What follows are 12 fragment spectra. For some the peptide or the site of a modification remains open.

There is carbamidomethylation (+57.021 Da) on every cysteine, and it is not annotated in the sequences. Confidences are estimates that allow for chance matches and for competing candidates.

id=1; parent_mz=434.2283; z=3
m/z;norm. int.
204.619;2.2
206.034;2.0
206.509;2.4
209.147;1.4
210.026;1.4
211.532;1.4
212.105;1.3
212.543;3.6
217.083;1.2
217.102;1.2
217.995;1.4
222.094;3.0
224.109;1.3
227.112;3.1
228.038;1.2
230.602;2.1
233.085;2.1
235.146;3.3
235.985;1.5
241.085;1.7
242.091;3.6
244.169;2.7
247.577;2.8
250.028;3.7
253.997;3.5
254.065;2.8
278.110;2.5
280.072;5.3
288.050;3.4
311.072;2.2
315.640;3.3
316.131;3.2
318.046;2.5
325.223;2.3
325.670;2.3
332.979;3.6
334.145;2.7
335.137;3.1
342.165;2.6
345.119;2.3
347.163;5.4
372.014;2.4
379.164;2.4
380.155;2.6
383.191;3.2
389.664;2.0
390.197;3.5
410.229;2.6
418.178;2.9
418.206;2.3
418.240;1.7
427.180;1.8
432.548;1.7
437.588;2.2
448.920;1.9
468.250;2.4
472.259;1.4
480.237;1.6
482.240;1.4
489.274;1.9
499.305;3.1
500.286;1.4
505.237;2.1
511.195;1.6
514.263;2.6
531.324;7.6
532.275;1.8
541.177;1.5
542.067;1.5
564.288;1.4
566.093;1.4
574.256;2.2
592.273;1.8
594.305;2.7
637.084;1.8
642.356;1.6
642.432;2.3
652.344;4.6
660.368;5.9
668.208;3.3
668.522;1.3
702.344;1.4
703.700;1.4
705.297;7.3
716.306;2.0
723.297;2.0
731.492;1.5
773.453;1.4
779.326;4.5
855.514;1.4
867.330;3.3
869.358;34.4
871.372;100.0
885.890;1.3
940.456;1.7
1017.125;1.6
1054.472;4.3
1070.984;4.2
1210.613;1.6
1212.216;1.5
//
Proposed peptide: QGPNMLEIDRK, fairly confident, 90%
Share of listed intensity explained: 6%
Residues the ladder does not order: Q1-M5, D9-K11
Fragment ions: y4 at 531.324; y5 at 660.368; b4-NH3 at 380.155; y3 at 418.240; b5-NH3 at 511.195; y5-H2O at 642.356; y6 at 773.453

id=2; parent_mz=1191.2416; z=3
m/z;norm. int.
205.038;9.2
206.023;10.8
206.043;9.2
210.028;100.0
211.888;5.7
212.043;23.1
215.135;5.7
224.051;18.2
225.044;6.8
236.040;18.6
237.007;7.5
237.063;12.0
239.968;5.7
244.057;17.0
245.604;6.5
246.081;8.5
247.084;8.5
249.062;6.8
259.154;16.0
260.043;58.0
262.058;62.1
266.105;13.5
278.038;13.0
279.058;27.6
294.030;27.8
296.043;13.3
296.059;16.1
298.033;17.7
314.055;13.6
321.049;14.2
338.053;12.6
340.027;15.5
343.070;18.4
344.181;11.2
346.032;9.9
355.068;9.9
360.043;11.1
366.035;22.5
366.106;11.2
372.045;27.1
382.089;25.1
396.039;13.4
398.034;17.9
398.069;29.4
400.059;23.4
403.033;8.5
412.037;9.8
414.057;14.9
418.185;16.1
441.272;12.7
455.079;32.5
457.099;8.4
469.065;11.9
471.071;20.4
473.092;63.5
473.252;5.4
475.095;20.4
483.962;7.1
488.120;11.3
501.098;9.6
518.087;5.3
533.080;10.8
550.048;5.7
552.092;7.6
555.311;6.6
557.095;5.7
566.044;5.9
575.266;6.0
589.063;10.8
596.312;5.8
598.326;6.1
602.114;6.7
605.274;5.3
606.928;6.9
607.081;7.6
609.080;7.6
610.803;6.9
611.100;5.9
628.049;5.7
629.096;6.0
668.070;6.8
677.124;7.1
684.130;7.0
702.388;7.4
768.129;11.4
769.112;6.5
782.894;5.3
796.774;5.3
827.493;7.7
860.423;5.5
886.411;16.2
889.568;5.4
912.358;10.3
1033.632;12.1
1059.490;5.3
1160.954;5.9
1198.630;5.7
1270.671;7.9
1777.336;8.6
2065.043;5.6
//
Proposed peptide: DLLVNFSAGAAAPAGVAGGVAGGEAGEAEAEKEEEEAK, tentative, 60%; or something unlisted, tentative, 40%
Fragment ions: b4 at 441.272; b6 at 702.388; b5 at 555.311; y22²⁺ at 1059.490; y5 at 605.274

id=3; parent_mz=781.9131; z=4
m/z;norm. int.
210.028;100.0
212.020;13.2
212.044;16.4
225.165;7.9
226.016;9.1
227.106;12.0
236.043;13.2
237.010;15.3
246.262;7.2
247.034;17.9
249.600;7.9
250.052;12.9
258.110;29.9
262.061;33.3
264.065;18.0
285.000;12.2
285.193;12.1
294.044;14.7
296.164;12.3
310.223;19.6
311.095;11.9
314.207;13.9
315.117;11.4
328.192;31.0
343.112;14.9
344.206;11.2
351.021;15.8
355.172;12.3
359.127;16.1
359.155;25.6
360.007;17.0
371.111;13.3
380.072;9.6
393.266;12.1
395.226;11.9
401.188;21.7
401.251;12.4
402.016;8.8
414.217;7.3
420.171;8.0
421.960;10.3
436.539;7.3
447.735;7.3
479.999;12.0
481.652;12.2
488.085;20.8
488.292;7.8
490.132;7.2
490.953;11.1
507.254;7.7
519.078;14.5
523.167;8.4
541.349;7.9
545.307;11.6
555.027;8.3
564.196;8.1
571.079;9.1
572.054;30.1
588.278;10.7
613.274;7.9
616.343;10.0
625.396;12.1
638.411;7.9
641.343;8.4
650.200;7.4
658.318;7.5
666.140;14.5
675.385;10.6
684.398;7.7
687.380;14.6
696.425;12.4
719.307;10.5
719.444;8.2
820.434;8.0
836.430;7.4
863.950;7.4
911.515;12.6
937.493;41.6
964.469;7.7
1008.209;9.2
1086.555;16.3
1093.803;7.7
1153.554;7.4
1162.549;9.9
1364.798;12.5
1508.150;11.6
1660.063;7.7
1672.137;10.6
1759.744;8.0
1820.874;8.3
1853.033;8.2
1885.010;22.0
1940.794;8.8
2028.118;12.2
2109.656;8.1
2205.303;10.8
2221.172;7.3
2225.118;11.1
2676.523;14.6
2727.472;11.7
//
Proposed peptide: AGALPILTSLAETASGQMLNVNADVAAGELAR, tentative, 60%; or something unlisted, tentative, 40%
Fragment ions: y11 at 1086.555; y7 at 687.380; y5 at 545.307; y6 at 616.343; b8-H2O at 719.444; y16²⁺ at 836.430

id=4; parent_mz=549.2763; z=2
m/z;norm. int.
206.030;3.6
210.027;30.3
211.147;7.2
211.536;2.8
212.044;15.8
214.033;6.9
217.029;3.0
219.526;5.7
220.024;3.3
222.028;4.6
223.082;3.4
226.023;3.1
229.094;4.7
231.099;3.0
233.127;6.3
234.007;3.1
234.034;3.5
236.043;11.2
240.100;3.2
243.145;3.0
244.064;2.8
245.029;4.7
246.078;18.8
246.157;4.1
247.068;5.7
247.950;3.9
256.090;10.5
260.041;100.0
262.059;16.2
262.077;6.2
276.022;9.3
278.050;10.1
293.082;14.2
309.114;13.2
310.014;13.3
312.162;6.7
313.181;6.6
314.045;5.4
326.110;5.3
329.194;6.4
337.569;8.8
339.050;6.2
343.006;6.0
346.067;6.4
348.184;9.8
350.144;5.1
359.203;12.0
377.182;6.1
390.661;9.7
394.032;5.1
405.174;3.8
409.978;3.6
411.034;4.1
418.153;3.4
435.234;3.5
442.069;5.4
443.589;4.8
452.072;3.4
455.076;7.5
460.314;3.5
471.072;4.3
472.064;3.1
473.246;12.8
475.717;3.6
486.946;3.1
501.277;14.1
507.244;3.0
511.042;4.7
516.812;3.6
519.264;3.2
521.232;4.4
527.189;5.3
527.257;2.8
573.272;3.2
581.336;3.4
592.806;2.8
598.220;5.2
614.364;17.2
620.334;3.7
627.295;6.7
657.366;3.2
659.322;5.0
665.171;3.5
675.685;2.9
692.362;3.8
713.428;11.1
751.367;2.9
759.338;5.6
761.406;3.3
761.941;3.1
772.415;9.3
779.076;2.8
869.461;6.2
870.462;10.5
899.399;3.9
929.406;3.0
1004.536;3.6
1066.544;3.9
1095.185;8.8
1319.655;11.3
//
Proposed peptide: NNPLWNPSR, fairly confident, 90%
Share of listed intensity explained: 7%
Residues the ladder does not order: P7-R9
Fragment ions: y4 at 473.246; y3 at 359.203; y6 at 772.415; y7 at 869.461; y5 at 659.322; b2 at 229.094; y7²⁺ at 435.234

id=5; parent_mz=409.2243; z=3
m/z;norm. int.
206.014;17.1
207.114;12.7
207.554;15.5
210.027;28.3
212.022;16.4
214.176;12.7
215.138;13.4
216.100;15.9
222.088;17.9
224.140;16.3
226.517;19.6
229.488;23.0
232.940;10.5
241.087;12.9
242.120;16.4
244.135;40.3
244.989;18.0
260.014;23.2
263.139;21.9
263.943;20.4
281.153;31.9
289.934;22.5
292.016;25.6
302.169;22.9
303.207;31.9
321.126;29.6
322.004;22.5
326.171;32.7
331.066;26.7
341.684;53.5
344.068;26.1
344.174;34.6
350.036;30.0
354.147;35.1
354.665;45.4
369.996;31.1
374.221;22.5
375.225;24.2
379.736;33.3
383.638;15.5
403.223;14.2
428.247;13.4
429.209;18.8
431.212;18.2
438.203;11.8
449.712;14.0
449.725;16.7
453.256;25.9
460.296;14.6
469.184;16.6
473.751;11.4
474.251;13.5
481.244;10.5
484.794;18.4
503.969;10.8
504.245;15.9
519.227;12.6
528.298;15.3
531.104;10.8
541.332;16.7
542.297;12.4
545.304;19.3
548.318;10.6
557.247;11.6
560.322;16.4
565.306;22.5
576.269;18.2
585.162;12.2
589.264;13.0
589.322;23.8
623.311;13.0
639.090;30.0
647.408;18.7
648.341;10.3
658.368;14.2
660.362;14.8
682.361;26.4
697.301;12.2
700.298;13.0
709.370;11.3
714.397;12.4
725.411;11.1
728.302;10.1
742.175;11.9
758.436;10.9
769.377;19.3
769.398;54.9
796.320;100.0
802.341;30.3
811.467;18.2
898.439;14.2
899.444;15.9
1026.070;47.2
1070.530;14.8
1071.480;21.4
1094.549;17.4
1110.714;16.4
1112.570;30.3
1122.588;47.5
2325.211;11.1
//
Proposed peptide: ITLESHEIQR, fairly confident, 90%
Share of listed intensity explained: 13%
Residues the ladder does not order: E7-R10
Fragment ions: y6 at 769.398; y5²⁺ at 341.684; y9 at 1112.570; y5 at 682.361; y4 at 545.304; y9-H2O at 1094.549; y7²⁺ at 449.725; y7 13C at 899.444; prec-H2O³⁺ at 403.223; y7 at 898.439; b2 at 215.138

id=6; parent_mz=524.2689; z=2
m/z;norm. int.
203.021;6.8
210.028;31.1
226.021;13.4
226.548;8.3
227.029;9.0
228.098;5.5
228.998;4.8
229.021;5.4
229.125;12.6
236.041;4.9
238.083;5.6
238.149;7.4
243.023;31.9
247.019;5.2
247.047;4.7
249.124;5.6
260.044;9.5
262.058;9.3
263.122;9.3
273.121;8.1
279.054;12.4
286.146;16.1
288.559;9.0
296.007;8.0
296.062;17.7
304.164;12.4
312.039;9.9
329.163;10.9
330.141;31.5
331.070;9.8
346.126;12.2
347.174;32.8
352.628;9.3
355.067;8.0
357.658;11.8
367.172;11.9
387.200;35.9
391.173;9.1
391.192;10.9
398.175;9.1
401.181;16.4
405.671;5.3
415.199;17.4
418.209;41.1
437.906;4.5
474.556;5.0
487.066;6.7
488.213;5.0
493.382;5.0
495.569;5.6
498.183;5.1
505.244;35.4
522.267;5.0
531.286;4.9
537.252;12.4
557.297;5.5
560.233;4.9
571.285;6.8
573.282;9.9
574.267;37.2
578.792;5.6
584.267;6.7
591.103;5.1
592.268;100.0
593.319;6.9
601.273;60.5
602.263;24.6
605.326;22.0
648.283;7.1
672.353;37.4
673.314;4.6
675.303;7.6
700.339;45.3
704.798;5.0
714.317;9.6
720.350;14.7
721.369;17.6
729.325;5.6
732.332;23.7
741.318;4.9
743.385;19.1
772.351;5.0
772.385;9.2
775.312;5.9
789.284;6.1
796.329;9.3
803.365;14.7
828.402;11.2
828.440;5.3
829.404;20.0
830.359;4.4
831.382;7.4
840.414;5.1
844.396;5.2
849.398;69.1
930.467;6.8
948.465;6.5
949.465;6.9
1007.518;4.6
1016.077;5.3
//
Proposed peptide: VVEDTISER, fairly confident, 90%
Share of listed intensity explained: 13%
Residues the ladder does not order: T5-I6, E8-R9
Fragment ions: y7 at 849.398; y5 at 605.326; y2-H2O at 286.146; y6 at 720.350; y2 at 304.164; y3 at 391.192; y7-H2O at 831.382; y8 13C at 949.465; y8-H2O at 930.467; y8 at 948.465

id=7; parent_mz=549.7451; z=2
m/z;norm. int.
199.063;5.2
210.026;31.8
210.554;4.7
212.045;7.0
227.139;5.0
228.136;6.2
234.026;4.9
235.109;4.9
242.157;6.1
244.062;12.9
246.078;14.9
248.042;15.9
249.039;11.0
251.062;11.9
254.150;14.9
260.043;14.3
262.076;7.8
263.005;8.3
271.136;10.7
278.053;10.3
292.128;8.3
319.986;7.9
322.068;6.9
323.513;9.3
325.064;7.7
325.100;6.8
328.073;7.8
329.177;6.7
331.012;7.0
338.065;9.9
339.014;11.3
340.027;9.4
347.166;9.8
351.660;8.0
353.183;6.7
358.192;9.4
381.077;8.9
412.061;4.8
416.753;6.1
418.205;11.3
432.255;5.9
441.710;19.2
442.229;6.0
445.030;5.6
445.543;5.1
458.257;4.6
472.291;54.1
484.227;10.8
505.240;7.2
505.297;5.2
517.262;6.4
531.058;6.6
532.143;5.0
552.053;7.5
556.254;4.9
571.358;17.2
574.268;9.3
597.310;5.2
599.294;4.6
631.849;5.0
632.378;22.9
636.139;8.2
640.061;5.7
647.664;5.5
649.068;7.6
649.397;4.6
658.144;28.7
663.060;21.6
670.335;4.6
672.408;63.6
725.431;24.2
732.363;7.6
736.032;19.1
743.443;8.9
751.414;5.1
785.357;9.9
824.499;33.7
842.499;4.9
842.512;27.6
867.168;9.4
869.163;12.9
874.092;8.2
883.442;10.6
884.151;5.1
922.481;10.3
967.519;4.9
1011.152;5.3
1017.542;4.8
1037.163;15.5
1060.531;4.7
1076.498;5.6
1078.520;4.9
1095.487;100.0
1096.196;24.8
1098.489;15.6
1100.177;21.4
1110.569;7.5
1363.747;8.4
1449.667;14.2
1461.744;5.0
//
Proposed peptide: ESPDFNAYR, fairly confident, 90%
Share of listed intensity explained: 4%
Residues the ladder does not order: E1-S2, F5-R9
Fragment ions: y7²⁺ at 441.710; prec at 1098.489; y6 at 785.357; y5 at 670.335

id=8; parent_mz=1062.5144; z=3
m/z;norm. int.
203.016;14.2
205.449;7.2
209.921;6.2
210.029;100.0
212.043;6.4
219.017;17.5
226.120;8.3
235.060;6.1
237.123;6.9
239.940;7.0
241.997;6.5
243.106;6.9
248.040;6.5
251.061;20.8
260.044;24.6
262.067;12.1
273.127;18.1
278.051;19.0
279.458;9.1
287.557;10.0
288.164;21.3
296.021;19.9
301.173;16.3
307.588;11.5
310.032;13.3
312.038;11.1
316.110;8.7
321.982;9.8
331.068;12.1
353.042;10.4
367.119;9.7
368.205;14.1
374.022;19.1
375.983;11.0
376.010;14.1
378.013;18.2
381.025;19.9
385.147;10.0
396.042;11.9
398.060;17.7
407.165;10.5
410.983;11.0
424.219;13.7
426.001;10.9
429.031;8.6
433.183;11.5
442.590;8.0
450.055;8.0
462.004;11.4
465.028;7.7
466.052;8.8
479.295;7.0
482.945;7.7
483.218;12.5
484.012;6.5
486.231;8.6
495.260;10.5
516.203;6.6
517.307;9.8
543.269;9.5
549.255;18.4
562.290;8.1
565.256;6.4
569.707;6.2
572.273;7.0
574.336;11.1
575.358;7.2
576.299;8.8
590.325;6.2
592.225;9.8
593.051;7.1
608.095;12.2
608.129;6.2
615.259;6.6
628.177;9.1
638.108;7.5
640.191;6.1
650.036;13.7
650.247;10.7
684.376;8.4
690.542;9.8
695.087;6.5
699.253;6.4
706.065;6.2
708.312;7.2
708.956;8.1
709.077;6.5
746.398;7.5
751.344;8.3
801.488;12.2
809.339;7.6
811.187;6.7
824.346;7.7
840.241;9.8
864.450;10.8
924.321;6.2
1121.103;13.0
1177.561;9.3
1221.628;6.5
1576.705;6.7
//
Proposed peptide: VNGQSVVLGYENEEGYLNPDSAYIGATIGR, tentative, 60%; or something unlisted, tentative, 40%
Fragment ions: y6 at 574.336; y5 at 517.307; b5 at 486.231; b7 at 684.376; y11²⁺ at 562.290

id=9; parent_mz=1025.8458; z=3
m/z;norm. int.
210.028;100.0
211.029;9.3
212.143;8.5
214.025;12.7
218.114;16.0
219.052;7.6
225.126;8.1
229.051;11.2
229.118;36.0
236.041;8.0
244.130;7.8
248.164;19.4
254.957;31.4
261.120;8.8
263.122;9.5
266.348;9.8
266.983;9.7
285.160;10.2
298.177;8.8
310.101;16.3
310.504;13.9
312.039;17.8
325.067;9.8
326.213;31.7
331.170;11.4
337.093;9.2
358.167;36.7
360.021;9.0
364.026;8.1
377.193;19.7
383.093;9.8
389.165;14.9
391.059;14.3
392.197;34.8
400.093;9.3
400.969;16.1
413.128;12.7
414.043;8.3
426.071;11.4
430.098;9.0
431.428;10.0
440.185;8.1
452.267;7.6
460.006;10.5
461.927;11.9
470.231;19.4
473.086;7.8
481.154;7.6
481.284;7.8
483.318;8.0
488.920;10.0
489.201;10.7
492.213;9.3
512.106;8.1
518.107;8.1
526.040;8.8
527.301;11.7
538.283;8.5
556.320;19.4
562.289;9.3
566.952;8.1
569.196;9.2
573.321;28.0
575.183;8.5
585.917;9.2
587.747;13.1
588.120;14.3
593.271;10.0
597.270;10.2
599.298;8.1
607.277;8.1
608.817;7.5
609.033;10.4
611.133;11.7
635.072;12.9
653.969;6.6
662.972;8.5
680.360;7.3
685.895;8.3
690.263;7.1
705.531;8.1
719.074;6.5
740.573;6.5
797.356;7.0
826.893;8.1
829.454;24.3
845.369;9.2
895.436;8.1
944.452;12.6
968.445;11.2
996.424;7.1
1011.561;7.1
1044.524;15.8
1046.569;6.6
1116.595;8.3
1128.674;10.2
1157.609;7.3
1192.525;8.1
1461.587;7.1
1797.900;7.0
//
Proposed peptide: EVFVSDGENVDSSDLLVLLEDQVPVETK, tentative, 60%; or something unlisted, tentative, 40%
Fragment ions: b2 at 229.118; y5 at 573.321; y2 at 248.164; y9 at 1044.524; b5 at 562.289; b8-H2O at 845.369; y10 at 1157.609

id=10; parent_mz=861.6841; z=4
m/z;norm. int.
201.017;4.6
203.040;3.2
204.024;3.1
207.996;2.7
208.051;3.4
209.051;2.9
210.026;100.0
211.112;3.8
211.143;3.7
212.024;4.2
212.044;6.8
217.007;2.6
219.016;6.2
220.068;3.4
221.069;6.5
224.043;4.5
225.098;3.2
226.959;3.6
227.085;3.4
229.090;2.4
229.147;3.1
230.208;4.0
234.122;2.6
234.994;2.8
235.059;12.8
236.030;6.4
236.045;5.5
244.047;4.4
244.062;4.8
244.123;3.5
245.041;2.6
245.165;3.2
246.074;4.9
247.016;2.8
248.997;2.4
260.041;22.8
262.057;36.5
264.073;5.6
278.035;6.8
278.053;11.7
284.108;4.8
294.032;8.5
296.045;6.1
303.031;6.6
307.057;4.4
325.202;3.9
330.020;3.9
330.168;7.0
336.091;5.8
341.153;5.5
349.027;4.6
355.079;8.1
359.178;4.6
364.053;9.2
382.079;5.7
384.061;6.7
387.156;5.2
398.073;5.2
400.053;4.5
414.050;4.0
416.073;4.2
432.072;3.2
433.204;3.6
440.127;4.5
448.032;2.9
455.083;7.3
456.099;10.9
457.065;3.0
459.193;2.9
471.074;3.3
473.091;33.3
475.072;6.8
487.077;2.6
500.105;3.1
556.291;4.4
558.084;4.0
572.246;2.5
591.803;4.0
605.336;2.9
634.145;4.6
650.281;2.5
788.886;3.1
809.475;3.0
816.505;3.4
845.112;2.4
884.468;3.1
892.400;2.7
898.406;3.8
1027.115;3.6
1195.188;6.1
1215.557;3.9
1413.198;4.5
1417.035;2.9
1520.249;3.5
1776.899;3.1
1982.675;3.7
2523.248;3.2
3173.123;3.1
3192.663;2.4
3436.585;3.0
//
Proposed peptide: SAHFLSDTGLEGINFSGLNDSHQTVSTLNLLR, tentative, 60%; or something unlisted, tentative, 40%
Fragment ions: b5 at 556.291; b12 at 1215.557; b9-H2O at 898.406; y7 at 816.505; y16²⁺ at 884.468

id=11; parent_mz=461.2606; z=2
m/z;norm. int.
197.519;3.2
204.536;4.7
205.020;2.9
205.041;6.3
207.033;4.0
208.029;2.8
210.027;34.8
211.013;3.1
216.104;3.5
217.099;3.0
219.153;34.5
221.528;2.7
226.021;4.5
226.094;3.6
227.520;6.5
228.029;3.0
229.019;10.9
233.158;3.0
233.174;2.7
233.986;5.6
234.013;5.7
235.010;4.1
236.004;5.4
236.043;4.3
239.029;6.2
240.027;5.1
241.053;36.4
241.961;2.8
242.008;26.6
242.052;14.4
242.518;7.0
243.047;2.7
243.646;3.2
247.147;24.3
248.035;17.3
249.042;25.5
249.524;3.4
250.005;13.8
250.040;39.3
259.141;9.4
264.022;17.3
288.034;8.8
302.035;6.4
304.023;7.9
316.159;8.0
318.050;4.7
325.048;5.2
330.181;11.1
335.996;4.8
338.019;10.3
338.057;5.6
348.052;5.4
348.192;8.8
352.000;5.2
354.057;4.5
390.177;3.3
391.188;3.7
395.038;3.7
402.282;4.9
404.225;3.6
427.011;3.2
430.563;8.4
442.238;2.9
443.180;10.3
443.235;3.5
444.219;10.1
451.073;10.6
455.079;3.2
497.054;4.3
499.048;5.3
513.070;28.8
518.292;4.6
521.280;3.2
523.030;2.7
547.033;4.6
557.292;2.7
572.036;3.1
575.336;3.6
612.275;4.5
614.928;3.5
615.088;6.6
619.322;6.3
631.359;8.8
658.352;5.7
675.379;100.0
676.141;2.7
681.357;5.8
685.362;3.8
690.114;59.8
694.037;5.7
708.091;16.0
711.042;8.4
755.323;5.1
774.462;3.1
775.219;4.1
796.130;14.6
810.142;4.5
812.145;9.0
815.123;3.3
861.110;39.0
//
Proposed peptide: FVTIGAGTR, fairly confident, 90%
Share of listed intensity explained: 23%
Residues the ladder does not order: I4-G5, A6-R9
Fragment ions: y7 at 675.379; a2 at 219.153; b2 at 247.147; b3-H2O at 330.181; y5-NH3 at 444.219; y2-NH3 at 259.141; b3 at 348.192; y3-NH3 at 316.159; y7-NH3 at 658.352; b5 at 518.292; y4 at 404.225; y5-H2O at 443.235; y8 at 774.462

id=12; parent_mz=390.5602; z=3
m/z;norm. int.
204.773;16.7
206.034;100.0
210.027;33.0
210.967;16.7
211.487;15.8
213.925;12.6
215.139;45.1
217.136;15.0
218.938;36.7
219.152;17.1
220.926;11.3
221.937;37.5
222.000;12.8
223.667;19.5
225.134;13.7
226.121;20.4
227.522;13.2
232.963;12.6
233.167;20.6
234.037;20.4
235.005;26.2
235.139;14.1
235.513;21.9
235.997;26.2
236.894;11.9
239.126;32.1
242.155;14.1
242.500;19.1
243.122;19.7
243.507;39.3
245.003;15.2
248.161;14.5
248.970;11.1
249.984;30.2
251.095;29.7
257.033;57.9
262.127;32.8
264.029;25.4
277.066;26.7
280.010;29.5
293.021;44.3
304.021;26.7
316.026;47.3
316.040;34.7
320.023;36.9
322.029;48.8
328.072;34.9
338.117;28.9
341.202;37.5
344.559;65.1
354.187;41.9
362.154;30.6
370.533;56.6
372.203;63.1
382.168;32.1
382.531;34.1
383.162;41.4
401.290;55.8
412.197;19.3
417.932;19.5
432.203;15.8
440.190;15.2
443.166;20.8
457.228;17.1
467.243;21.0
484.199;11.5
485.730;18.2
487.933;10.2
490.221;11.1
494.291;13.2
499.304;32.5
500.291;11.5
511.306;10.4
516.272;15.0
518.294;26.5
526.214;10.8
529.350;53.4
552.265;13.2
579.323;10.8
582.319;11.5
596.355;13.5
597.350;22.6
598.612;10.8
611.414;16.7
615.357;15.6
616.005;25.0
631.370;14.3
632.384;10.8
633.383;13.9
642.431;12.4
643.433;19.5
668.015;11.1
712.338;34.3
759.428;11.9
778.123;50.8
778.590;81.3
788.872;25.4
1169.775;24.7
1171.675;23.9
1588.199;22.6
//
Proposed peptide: TIPVYPPVQR, fairly confident, 90%
Share of listed intensity explained: 4%
Residues the ladder does not order: T1-I2, P3-V4, P7-R10
Fragment ions: b2 at 215.139; y4 at 499.304; y5 at 596.355; y6 at 759.428; y5-NH3 at 579.323

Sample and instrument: The biological source of the sample is Saccharomyces cerevisiae. GFP-Trap magnetic bead immunoprecipitation of NS-mtGFP from yeast lysates, two-step on-bead trypsin digest, C18 stage tips; nano-LC (Acclaim PepMap C18, 50 cm, 360 min gradient) on Impact II Q-TOF, data-dependent MS/MS. Digested with trypsin. The mass spectrometer used for acquisition was impact II. Fragment peaks have been charge-reduced to 1+ wherever their charge could be determined.